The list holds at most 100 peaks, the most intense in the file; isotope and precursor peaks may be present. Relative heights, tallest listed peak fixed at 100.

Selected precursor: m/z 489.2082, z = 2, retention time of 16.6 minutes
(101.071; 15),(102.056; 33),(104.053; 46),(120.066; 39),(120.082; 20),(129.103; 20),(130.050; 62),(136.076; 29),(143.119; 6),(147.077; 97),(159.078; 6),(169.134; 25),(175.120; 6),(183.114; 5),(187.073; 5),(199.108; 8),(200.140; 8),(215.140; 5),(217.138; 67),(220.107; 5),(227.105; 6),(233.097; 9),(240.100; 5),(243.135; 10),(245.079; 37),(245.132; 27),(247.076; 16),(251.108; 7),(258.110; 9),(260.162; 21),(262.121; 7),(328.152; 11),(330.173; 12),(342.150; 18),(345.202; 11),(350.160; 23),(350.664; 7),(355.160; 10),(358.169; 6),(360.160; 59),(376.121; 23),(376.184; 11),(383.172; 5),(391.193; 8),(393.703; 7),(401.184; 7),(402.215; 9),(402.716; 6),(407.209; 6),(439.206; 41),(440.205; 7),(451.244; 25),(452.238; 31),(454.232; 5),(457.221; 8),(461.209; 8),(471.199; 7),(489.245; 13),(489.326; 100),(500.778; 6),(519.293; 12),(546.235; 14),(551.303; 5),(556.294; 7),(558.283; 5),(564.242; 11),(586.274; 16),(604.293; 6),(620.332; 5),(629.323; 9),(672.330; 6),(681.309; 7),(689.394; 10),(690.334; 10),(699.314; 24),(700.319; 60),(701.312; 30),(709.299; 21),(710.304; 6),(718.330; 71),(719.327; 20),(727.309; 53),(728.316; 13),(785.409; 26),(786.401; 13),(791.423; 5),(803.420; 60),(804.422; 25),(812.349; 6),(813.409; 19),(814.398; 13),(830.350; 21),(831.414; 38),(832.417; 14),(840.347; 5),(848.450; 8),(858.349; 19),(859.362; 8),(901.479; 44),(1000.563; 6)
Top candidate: EDRYYMT
Certainty: 95%
Modifications: none
Molecular formula: C42H60N10O15S
Theoretical neutral mass: 976.3960 Da
Matched intensity: 21%
Cleavages seen: 5 of 6
Observed mass: 976.402 Da
Cleavage: one end was not made by the enzyme
Peak labels: a1 = 102.056; Imm-M = 104.053; y1 = 120.066; Imm-Y = 136.076; y2-H2O = 233.097; b2 = 245.079; y2 = 251.108; y5-H2O++ = 358.169; b3-H2O = 383.172; b3 = 401.184; b4-H2O = 546.235; b4 = 564.242; a5 = 699.314; b5-H2O = 709.299; b5-H2O 13C = 710.304; b5 = 727.309; b5 13C = 728.316; y6-H2O = 830.350; b6-H2O = 840.347; b6 = 858.349

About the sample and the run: The biological source of the sample is Desulfofundulus sp. TPOSR. Experimental condition: strain: TPOSR (DSM 110707); genome: GCF_011393055.1; material: cells; time: mid-exponential phase. The protease here was trypsin. Mass spectrometer: Orbitrap Exploris 480. Fragmentation method: HCD.